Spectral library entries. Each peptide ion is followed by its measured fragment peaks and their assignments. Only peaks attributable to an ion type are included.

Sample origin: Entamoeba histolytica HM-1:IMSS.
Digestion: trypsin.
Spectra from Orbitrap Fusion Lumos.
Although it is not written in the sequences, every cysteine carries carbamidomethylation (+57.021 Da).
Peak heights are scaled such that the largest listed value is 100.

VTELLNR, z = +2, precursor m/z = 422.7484
102.05	23	imm E
173.13	54	a2
175.12	37	y1
183.11	24	b2-H2O
201.12	32	b2
272.14	8	y2-NH3
289.16	12	y2
312.15	8	b3-H2O
402.25	25	y3
515.33	53	y4
626.36	8	y5-H2O
644.37	100	y5
745.42	78	y6
Estimated confidence: high

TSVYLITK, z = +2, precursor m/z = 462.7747
129.10	58	y1-H2O
130.09	29	y1-NH3
136.08	50	imm Y
147.11	65	y1
161.09	100	a2
171.08	18	b2-H2O
189.09	58	b2
248.16	68	y2
270.14	22	b3-H2O
350.17	21	int(SVY)
361.24	40	y3
376.22	24	int(VYL)
474.33	32	y4
637.39	75	y5
736.46	62	y6
823.49	33	y7
Estimated confidence: high

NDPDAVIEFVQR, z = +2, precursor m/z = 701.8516
158.09	3	y1-NH3
175.12	12	y1
185.09	10	int(DP-CO)
202.08	17	a2
212.07	2	b2-H2O
213.05	2	b2-NH3
213.09	32	int(DP)
228.13	1	int(VQ)
230.08	18	b2
284.12	47	int(PDA)
286.15	4	y2-NH3
303.18	7	y2
309.12	2	b3-H2O
310.10	3	b3-NH3
327.13	3	b3
328.11	5	int(DPD)
383.19	23	int(PDAV)
385.22	2	y3-NH3
390.20	2	int(IEF)
399.15	5	int(DPDA)
402.25	6	y3
424.15	2	b4-H2O
425.13	6	b4-NH3
442.16	2	b4
496.17	6	b5-NH3
496.28	4	int(PDAVI)
513.19	10	b5
549.31	23	y4
587.32	12	y10^2
595.24	2	b6-NH3
612.26	6	b6
625.32	2	int(PDAVIE)
660.35	2	y5-H2O
661.33	2	y5-NH3
678.36	50	y5
791.44	100	y6
890.51	44	y7
961.55	36	y8
1076.57	32	y9
1155.62	1	y10-H2O
1173.63	47	y10
Estimated confidence: high

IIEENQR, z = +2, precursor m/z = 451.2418
101.07	3	imm Q
102.06	6	imm E
158.09	3	y1-NH3
175.12	17	y1
199.18	54	a2
227.17	10	b2
286.15	4	y2-NH3
303.18	5	y2
400.19	3	y3-NH3
417.22	5	y3
546.26	14	y4
657.30	9	y5-H2O
658.28	5	y5-NH3
675.30	100	y5
788.39	33	y6
Estimated confidence: high

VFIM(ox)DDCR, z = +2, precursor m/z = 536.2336
120.08	100	imm F
175.12	14	y1
219.15	93	a2
247.14	52	b2
283.10	5	y4^2
335.15	67	y2
356.62	6	y5^2
381.17	13	y6-CH4SO^2
413.17	16	y6^2
450.18	16	y3
565.20	38	y4
648.24	48	y5-CH4SO
712.24	81	y5
761.32	76	y6-CH4SO
825.32	59	y6
908.39	20	y7-CH4SO
972.39	12	y7
Estimated confidence: high